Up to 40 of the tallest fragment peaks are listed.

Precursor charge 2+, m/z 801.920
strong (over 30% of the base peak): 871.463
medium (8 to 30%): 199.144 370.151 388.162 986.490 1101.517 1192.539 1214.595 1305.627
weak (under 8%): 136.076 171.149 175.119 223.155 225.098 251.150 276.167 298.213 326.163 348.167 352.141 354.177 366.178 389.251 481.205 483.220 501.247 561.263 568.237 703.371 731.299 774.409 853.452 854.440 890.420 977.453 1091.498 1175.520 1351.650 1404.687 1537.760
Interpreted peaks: y1 (175.12), y4 (561.26), y7 (890.42), y8 (977.45), y9 (1091.50), y10 (1192.54), y11 (1305.63), y12 (1404.69), b2 (199.14), b3 (298.21), y10-NH3 (1175.52), a2 (171.15)
Peptide: VVVLTNSSLEEQER, probability 0.99
Modified residues: none
Backbone bonds with an ion: 8 of 13
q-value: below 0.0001
Protein match: E1 ubiquitin-activating enzyme (g.42566, A0A1B6EJ56)
Protein positions: 160-173
Neutral mass: 1601.825 Da
Order taken from the database: S8-E10, E11-E13

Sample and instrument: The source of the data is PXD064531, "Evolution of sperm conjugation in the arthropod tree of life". The sample: organism: Cuerna striata; material: spermatostyles (pooled from several males); extract: SDS-PAGE gel slice, in-gel tryptic digest; fraction: gel slice 2. For digestion, trypsin was used. For these measurements the instrument was Orbitrap Fusion Lumos.